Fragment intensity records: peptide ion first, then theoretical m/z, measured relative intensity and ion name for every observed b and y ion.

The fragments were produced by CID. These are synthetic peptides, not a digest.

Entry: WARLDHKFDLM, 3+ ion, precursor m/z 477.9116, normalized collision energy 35
150.058 63 y(1)
258.124 4 b(2)
263.142 34 y(2)
264.158 9 b(4)²⁺
321.672 10 b(5)²⁺
327.170 3 y(5)²⁺
378.169 4 y(3)
390.201 64 b(6)²⁺
395.699 51 y(6)²⁺
414.225 21 b(3)
453.213 6 y(7)²⁺
454.248 43 b(7)²⁺
509.755 2 y(8)²⁺
525.238 6 y(4)
527.309 17 b(4)
527.783 17 b(8)²⁺
585.296 122 b(9)²⁺
587.805 22 y(9)²⁺
623.324 136 y(10)²⁺
641.838 999 b(10)²⁺
642.336 999 b(5)
653.333 27 y(5)
779.395 24 b(6)
790.392 17 y(6)
905.419 1 y(7)
907.490 1 b(7)
1169.585 1 b(9)

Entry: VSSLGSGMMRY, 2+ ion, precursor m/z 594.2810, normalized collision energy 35
182.081 44 y(1)
187.108 41 b(2)
274.140 35 b(3)
329.146 3 y(5)²⁺
338.182 137 y(2)
372.662 2 y(6)²⁺
387.224 80 b(4)
401.173 9 y(7)²⁺
444.245 61 b(5)
457.715 23 y(8)²⁺
469.223 200 y(3)
501.231 250 y(9)²⁺
503.744 905 b(10)²⁺
531.277 42 b(6)
544.747 87 y(10)²⁺
588.299 1 b(7)
600.263 111 y(4)
657.285 361 y(5)
719.339 45 b(8)
744.317 377 y(6)
801.338 999 y(7)
850.380 38 b(9)
914.422 132 y(8)
1001.454 250 y(9)
1006.481 141 b(10)
1088.486 57 y(10)

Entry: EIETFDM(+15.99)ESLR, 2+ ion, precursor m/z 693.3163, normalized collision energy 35
243.134 45 b(2)
288.203 99 y(2)
326.160 30 y(5)²⁺
372.177 69 b(3)
375.235 206 y(3)
457.208 36 y(7)²⁺
473.224 51 b(4)
504.278 186 y(4)
507.732 423 y(8)²⁺
572.253 375 y(9)²⁺
620.293 82 b(5)
628.795 13 y(10)²⁺
651.313 192 y(5)
735.320 23 b(6)
766.340 999 y(6)
882.355 23 b(7)
913.408 563 y(7)
1011.398 39 b(8)
1014.456 644 y(8)
1098.430 25 b(9)
1143.499 246 y(9)
1211.514 36 b(10)
1256.583 1 y(10)

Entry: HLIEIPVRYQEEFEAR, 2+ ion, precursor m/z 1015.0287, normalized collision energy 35
364.234 49 b(3)
375.199 16 y(3)
493.277 183 b(4)
522.267 251 y(4)
536.241 11 y(8)²⁺
561.327 14 b(9)²⁺
606.361 140 b(5)
614.291 25 y(9)²⁺
625.356 8 b(10)²⁺
651.310 260 y(5)
703.414 28 b(6)
712.352 110 y(11)²⁺
754.399 35 b(12)²⁺
768.894 999 y(12)²⁺
780.352 36 y(6)
802.482 22 b(7)
833.415 58 y(13)²⁺
889.957 154 y(14)²⁺
892.454 59 b(14)²⁺
908.411 67 y(7)
927.973 73 b(15)²⁺
946.499 46 y(15)²⁺
958.583 93 b(8)
1071.474 178 y(8)
1121.647 37 b(9)
1227.575 20 y(9)
1249.705 99 b(10)
1326.644 2 y(10)
1378.748 336 b(11)
1423.696 118 y(11)
1507.790 283 b(12)
1536.781 92 y(12)
1654.859 32 b(13)
1665.823 12 y(13)
1783.901 531 b(14)
1854.938 148 b(15)

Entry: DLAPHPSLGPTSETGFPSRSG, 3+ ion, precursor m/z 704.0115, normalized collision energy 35
229.118 28 b(2)
252.132 16 y(5)²⁺
300.155 51 b(3)
316.164 12 b(6)²⁺
319.172 15 y(3)
325.666 36 y(6)²⁺
354.177 13 y(7)²⁺
359.680 5 b(7)²⁺
397.208 12 b(4)
404.701 24 y(8)²⁺
406.204 47 y(4)
416.222 10 b(8)²⁺
444.732 21 b(9)²⁺
469.222 12 y(9)²⁺
493.259 11 b(10)²⁺
503.257 835 y(5)
512.738 31 y(10)²⁺
534.267 34 b(5)
543.783 32 b(11)²⁺
563.262 19 y(11)²⁺
587.299 82 b(12)²⁺
611.789 209 y(12)²⁺
631.320 53 b(6)
640.299 85 y(13)²⁺
650.326 260 y(6)
651.820 249 b(13)²⁺
707.347 10 y(7)
718.352 9 b(7)
730.854 256 b(15)²⁺
740.357 10 y(15)²⁺
788.884 31 y(16)²⁺
804.389 999 b(16)²⁺
808.395 202 y(8)
831.436 46 b(8)
852.915 42 b(17)²⁺
857.413 13 y(17)²⁺
888.457 48 b(9)
896.431 57 b(18)²⁺
905.940 84 y(18)²⁺
937.437 43 y(9)
941.458 106 y(19)²⁺
974.482 92 b(19)²⁺
985.510 18 b(10)
1024.469 20 y(10)
1086.558 42 b(11)
1125.517 11 y(11)
1173.590 18 b(12)
1222.570 12 y(12)
1302.632 26 b(13)
1460.702 1 b(15)
1607.770 4 b(16)

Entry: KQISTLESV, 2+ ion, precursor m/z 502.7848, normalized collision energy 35
205.118 481 y(2)
229.142 31 b(4)²⁺
257.161 28 b(2)
334.161 119 y(3)
370.245 415 b(3)
400.729 69 b(7)²⁺
444.245 419 b(8)²⁺
447.245 117 y(4)
457.277 151 b(4)
548.293 76 y(5)
558.325 132 b(5)
635.325 327 y(6)
671.409 290 b(6)
748.409 75 y(7)
800.451 999 b(7)
876.467 8 y(8)
887.483 242 b(8)

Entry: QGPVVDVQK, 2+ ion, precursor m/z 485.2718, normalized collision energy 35
147.113 53 y(1)
186.087 55 b(2)
245.137 1 y(4)²⁺
275.171 91 y(2)
283.140 8 b(3)
294.671 1 y(5)²⁺
344.205 7 y(6)²⁺
374.240 214 y(3)
382.208 20 b(4)
392.732 474 y(7)²⁺
421.243 27 y(8)²⁺
489.267 223 y(4)
588.335 999 y(5)
596.304 41 b(6)
687.404 47 y(6)
695.372 15 b(7)
784.456 229 y(7)
823.431 26 b(8)
841.478 19 y(8)

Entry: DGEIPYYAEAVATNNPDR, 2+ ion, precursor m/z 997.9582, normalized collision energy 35
290.146 3 y(2)
302.098 38 b(3)
387.199 81 y(3)
415.182 110 b(4)
501.242 109 y(4)
512.235 8 b(5)
615.284 119 y(5)
675.298 67 b(6)
716.332 356 y(6)
742.344 1 y(13)²⁺
787.369 699 y(7)
790.871 620 y(14)²⁺
838.362 163 b(7)
847.413 117 y(15)²⁺
886.438 197 y(8)
909.399 96 b(8)
940.445 40 y(17)²⁺
957.475 197 y(9)
1038.442 79 b(9)
1086.517 130 y(10)
1109.479 160 b(10)
1157.555 283 y(11)
1208.547 454 b(11)
1279.584 206 b(12)
1320.618 159 y(12)
1380.632 61 b(13)
1483.681 35 y(13)
1494.675 47 b(14)
1580.734 999 y(14)
1608.718 53 b(15)
1693.818 18 y(15)
1705.770 6 b(16)
1820.797 12 b(17)

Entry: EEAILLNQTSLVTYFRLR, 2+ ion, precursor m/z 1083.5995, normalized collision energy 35
330.130 21 b(3)
443.214 36 b(4)
444.304 20 y(3)
556.298 48 b(5)
577.838 12 y(9)²⁺
591.373 23 y(4)
628.362 6 y(10)²⁺
669.382 41 b(6)
692.391 88 y(11)²⁺
749.412 80 y(12)²⁺
754.436 80 y(5)
783.425 17 b(7)
805.954 93 y(13)²⁺
855.484 141 y(6)
862.496 187 y(14)²⁺
911.483 44 b(8)
919.038 158 y(15)²⁺
940.002 51 b(16)²⁺
996.544 77 b(17)²⁺
1012.531 29 b(9)
1019.078 999 y(17)²⁺
1067.636 102 y(8)
1099.563 39 b(10)
1154.668 91 y(9)
1212.647 14 b(11)
1255.716 114 y(10)
1311.715 31 b(12)
1383.774 46 y(11)
1412.763 10 b(13)
1497.817 113 y(12)
1575.826 29 b(14)
1610.901 52 y(13)
1722.895 5 b(15)
1723.985 31 y(14)
1837.069 5 y(15)
1878.996 68 b(16)
1992.080 188 b(17)

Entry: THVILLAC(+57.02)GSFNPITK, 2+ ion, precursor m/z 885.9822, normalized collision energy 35
248.160 8 y(2)
338.182 250 b(3)
361.245 14 y(3)
432.235 1 y(8)²⁺
451.266 183 b(4)
458.297 475 y(4)
483.266 2 b(9)²⁺
564.350 388 b(5)
572.340 270 y(5)
600.316 4 b(11)²⁺
657.337 11 b(12)²⁺
677.434 683 b(6)
705.864 29 b(13)²⁺
717.395 7 y(13)²⁺
719.409 256 y(6)
748.472 697 b(7)
762.406 22 b(14)²⁺
766.929 12 y(14)²⁺
806.441 219 y(7)
812.929 195 b(15)²⁺
835.458 31 y(15)²⁺
863.462 581 y(8)
908.502 401 b(8)
965.524 204 b(9)
1023.493 866 y(9)
1052.556 189 b(10)
1094.530 999 y(10)
1199.624 143 b(11)
1207.614 635 y(11)
1313.667 625 b(12)
1320.698 393 y(12)
1410.720 22 b(13)
1433.782 303 y(13)
1523.804 180 b(14)
1532.850 219 y(14)
1624.852 59 b(15)

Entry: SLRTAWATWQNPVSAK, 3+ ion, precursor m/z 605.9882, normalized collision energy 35
179.116 4 b(3)²⁺
201.123 17 b(2)
218.150 46 y(2)
251.155 15 y(5)²⁺
305.182 175 y(3)
308.177 31 y(6)²⁺
357.224 48 b(3)
358.198 45 b(6)²⁺
372.206 83 y(7)²⁺
393.716 141 b(7)²⁺
404.250 32 y(4)
444.240 203 b(8)²⁺
458.272 16 b(4)
465.246 472 y(8)²⁺
501.303 360 y(5)
515.769 317 y(9)²⁺
537.280 519 b(9)²⁺
551.288 103 y(10)²⁺
601.309 12 b(10)²⁺
615.346 912 y(6)
644.328 62 y(11)²⁺
658.331 391 b(11)²⁺
679.846 10 y(12)²⁺
706.857 19 b(12)²⁺
715.389 170 b(6)
730.370 44 y(13)²⁺
743.405 999 y(7)
756.391 327 b(13)²⁺
786.426 283 b(7)
799.907 276 b(14)²⁺
808.421 29 y(14)²⁺
835.426 264 b(15)²⁺
864.963 30 y(15)²⁺
887.473 376 b(8)
929.484 256 y(8)
1030.532 77 y(9)
1073.553 65 b(9)
1101.569 9 y(10)
1201.611 13 b(10)

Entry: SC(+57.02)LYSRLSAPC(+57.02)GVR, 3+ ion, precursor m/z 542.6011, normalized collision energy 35
175.119 7 y(1)
246.123 4 y(4)²⁺
248.070 146 b(2)
274.187 5 y(2)
294.650 225 y(5)²⁺
330.168 46 y(6)²⁺
331.209 21 y(3)
361.154 84 b(3)
373.684 4 y(7)²⁺
384.179 33 b(6)²⁺
430.226 7 y(8)²⁺
440.721 59 b(7)²⁺
484.237 75 b(8)²⁺
491.239 59 y(4)
508.277 34 y(9)²⁺
519.755 188 b(9)²⁺
524.217 168 b(4)
551.793 147 y(10)²⁺
568.282 9 b(10)²⁺
588.292 435 y(5)
611.249 7 b(5)
633.325 327 y(11)²⁺
648.297 6 b(11)²⁺
659.329 90 y(6)
676.808 22 b(12)²⁺
689.867 999 y(12)²⁺
746.361 70 y(7)
767.350 13 b(6)
769.882 7 y(13)²⁺
859.445 15 y(8)
880.435 17 b(7)
967.467 21 b(8)
1015.547 1 y(9)
1038.504 86 b(9)
1352.609 1 b(12)

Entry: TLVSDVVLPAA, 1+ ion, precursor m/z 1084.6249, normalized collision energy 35
314.207 1 b(3)
371.229 11 y(4)
401.239 5 b(4)
470.297 8 y(5)
516.266 14 b(5)
569.366 25 y(6)
615.335 80 b(6)
684.393 15 y(7)
714.403 215 b(7)
771.425 11 y(8)
827.487 999 b(8)
870.493 13 y(9)
924.540 130 b(9)
983.577 13 y(10)
995.577 313 b(10)

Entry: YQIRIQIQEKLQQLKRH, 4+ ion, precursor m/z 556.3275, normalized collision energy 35
156.077 2 y(1)
156.593 1 y(2)²⁺
185.124 1 y(4)³⁺
227.810 1 y(5)³⁺
270.496 4 y(6)³⁺
277.182 2 y(4)²⁺
281.161 7 b(4)²⁺
292.129 73 b(2)
308.191 1 y(7)³⁺
312.178 10 y(2)
337.703 5 b(5)²⁺
341.211 2 y(5)²⁺
350.889 6 y(8)³⁺
401.732 26 b(6)²⁺
405.213 9 b(3)
405.241 9 y(6)²⁺
436.590 8 y(10)³⁺
440.273 19 y(3)
458.274 19 b(7)²⁺
461.783 24 y(7)²⁺
474.284 23 y(11)³⁺
514.631 3 b(12)³⁺
516.970 6 y(12)³⁺
522.303 237 b(8)²⁺
525.830 33 y(8)²⁺
561.314 20 b(4)
586.825 13 b(9)²⁺
590.352 81 y(9)²⁺
595.012 2 b(14)³⁺
606.699 102 y(14)³⁺
637.711 10 b(15)³⁺
644.394 999 y(15)³⁺
650.872 7 b(10)²⁺
654.381 79 y(10)²⁺
674.398 14 b(5)
681.415 182 y(5)
687.080 172 y(16)³⁺
689.744 38 b(16)³⁺
707.414 14 b(11)²⁺
710.923 85 y(11)²⁺
771.444 6 b(12)²⁺
774.952 7 y(12)²⁺
802.457 37 b(6)
809.474 6 y(6)
831.494 14 y(13)²⁺
835.473 8 b(13)²⁺
892.015 2 b(14)²⁺
909.545 1 y(14)²⁺
915.541 14 b(7)
922.558 5 y(7)
956.062 2 b(15)²⁺
1043.600 4 b(8)
1050.653 1 y(8)
1172.642 3 b(9)
1179.696 1 y(9)
1300.737 1 b(10)